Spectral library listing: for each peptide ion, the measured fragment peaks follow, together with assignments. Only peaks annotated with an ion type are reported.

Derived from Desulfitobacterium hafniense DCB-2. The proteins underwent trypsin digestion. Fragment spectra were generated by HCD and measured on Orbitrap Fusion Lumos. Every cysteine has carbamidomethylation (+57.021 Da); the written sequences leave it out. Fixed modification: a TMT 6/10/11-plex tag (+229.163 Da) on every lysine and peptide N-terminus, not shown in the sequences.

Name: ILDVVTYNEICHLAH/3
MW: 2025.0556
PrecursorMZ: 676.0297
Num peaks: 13
102.055 10 imm. E
110.072 34 imm. H
136.076 66 imm. Y
156.077 38 y1
230.171 47 intact tag
340.200 16 y3
343.255 30 b1
456.341 15 b2
571.368 100 b3
670.437 76 b4
769.504 39 b5
870.555 20 b6
993.463 20 y8
Reliability: almost certain